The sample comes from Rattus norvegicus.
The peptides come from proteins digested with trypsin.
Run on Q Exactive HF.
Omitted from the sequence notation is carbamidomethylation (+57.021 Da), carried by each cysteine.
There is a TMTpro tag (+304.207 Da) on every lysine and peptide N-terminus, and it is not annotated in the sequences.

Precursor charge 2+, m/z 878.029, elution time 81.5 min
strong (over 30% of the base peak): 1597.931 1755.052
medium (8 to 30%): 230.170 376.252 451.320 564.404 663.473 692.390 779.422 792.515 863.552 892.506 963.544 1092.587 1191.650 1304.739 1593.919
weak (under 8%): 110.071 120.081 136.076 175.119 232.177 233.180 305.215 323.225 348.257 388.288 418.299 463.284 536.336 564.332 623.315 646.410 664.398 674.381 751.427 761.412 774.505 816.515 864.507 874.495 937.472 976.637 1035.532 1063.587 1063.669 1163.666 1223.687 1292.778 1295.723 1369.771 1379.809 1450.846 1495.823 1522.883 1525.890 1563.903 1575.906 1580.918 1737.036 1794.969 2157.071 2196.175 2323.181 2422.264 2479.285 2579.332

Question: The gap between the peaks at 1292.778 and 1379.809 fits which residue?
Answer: Here the gap is 87.031, a match for serine (S) with its residue mass of 87.032.

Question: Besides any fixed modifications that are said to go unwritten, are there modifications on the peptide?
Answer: No modification to report.

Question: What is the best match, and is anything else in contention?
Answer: ASTQSLAEVLK
Confidence in the match: near certain

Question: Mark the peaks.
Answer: 1755.05 p, 1092.59 b(8), 451.32 y(1), 1191.65 b(9), 564.40 y(2), 963.54 b(7), 892.51 b(6), 779.42 b(5), 863.55 y(5), 1304.74 b(10), 663.47 y(3), 376.25 b(1), 792.52 y(4), 692.39 b(4), 1063.67 y(7), 305.22 whole tag, 1379.81 y(10), 874.50 b(6)-H2O, 976.64 y(6), 463.28 b(2), 564.33 b(3), 348.26 a(1), 761.41 b(5)-H2O, 864.51 a(6), 1292.78 y(9), 751.43 a(5), 664.40 a(4), 1163.67 a(9), 674.38 b(4)-H2O, 774.51 y(4)-H2O, 536.34 a(3)

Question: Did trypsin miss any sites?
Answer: No missed cleavages.

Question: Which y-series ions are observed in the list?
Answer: y1, y2, y3, y4, y5, y6, y7, y9 and y10.

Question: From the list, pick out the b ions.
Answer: b1, b2, b3, b4, b5, b6, b7, b8, b9 and b10.

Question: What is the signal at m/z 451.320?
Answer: m/z 451.320 = y(1); the last residue (K), charge 1+.